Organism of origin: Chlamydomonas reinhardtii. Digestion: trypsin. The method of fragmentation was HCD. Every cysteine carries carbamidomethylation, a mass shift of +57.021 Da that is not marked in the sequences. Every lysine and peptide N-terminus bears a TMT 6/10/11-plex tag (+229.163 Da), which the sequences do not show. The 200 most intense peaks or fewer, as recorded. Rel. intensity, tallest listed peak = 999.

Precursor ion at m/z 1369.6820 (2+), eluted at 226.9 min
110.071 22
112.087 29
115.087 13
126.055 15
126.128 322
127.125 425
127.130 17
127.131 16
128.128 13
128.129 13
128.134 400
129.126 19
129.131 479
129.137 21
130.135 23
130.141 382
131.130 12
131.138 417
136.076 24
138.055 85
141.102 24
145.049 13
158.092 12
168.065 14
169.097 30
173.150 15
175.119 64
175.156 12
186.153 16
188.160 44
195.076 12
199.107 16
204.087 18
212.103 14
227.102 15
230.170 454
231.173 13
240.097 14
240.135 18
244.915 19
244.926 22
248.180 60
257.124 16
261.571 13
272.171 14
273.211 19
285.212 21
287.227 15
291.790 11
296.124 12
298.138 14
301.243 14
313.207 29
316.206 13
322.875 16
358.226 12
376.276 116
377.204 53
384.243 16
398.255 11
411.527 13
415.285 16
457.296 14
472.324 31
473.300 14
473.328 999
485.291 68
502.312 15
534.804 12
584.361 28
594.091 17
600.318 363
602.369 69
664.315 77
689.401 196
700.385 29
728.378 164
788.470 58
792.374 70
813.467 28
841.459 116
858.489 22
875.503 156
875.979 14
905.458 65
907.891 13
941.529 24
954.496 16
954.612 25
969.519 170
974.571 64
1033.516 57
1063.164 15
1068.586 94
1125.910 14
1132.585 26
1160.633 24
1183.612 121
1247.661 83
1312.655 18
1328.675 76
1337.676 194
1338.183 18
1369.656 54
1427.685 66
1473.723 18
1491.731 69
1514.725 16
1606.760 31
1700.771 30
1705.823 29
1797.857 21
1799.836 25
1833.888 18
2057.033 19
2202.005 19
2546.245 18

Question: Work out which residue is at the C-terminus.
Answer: Lysine (K).

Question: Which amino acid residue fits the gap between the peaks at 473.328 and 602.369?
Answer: The spacing of 129.041 matches glutamate (E), whose residue mass is 129.043.

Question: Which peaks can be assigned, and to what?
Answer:
- 376.276: y1 +K
- 473.328: y2 +P
- 602.369: y3 +E
- 689.401: y4 +S
- 788.470: y5 +V
- 875.503: y6 +S
- 974.571: y7 +V
- 1160.633: y9 +GE
- 1247.661: y10 +S
- 1491.731: y12 +ED
- 1606.760: y13 +D
- 1705.823: y14 +V
- 1833.888: y15 +Q
- 377.204: b1 +M(ox)
- 664.315: b4 +ATD
- 792.374: b5 +Q
- 905.458: b6 +L
- 1033.516: b7 +Q
- 1132.585: b8 +V
- 584.361: y3-H2O
- 1473.723: y12-H2O
- 2057.033: y17-H2O
- 384.243: b2-CH4SO
- 485.291: b3-CH4SO
- 600.318: b4-CH4SO
- 728.378: b5-CH4SO
- 841.459: b6-CH4SO
- 969.519: b7-CH4SO
- 1068.586: b8-CH4SO
- 1183.612: b9-CH4SO
- 1312.655: b10-CH4SO
- 1427.685: b11-CH4SO
- 1700.771: b14-CH4SO
- 1799.836: b15-CH4SO
- 2202.005: b19-CH4SO
- 1337.676: parent-CH4SO²⁺
- 199.107: int. EP-CO
- 227.102: int. EP
- 230.170: cleaved tag
- 126.128: reporter
- 127.125: reporter
- 127.130: reporter
- 127.131: reporter
- 128.128: reporter
- 128.129: reporter
- 128.134: reporter
- 129.126: reporter
- 129.131: reporter
- 129.137: reporter
- 130.135: reporter
- 130.141: reporter
- 131.130: reporter
- 131.138: reporter
- 231.173: cleaved tag 13C
- 1338.183: parent-CH4SO²⁺ 13C

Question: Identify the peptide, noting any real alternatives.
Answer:
1. M(ox)ATDQLQVDEDSGEVSVSEPK (secure)

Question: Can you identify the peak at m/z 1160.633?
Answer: The peak at m/z 1160.633 is the ion y9, which here means the last 9 residues (GEVSVSEPK), charge 1+.

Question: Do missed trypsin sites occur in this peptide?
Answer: Zero missed sites.

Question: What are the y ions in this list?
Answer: y1, y2, y3, y4, y5, y6, y7, y9, y10, y12, y13, y14 and y15.